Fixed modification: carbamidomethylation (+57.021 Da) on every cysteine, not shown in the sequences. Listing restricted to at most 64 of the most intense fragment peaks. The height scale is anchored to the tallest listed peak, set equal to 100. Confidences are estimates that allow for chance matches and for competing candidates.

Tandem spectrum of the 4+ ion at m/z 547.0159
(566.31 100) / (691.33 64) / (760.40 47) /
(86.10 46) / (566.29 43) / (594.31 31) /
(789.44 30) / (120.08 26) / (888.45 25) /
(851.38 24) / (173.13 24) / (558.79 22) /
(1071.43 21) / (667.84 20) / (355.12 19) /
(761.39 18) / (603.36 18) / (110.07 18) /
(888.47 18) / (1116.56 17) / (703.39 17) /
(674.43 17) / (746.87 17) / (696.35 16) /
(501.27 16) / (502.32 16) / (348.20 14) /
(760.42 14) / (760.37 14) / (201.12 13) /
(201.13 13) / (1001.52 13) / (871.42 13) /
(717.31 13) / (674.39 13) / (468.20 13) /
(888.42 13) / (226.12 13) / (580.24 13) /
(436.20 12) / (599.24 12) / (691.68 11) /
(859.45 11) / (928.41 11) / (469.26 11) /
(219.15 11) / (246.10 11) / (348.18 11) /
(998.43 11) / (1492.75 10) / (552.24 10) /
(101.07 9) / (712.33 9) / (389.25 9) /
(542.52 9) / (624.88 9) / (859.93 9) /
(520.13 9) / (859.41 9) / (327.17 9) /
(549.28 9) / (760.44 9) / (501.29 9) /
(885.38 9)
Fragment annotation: 566.31 (y4), 691.33 (y18+++), 760.40 (y6), 86.10 (immonium L/I), 594.31 (y10++), 120.08 (immonium F), 888.45 (y7), 851.38 (b8), 558.79 (y9++), 667.84 (y11++), 355.12 (internal GCH), 110.07 (immonium H), 1116.56 (y9), 746.87 (y13++), 696.35 (y12++), 501.27 (y8++), 1001.52 (y8), 871.42 (y7-NH3), 468.20 (b4), 226.12 (internal PQ), 859.45 (y15++), 469.26 (y3), 1492.75 (y13), 101.07 (immonium Q), 542.52 (parent-H2O++++), 327.17 (internal PQT), 549.28 (y4-NH3)
Proposed peptide: LGCHPQTGFADIQGHPFFR (high)
Modifications: only the fixed ones
Precursor mass error: +1.0 ppm
Share of listed intensity explained: 55%
Bond coverage: 12 of 18
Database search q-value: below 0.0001
Protein match: Protein kinase C iota type (PRKCI, P41743)
Location: 505-523
Neutral mass: 2184.034 Da

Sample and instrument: The sample originates from Homo sapiens. Conditions of this sample: material: induced pluripotent stem cells; strain: 32R1-P32. Proteins were cut into peptides with trypsin. The mass spectrometer was TripleTOF 5600.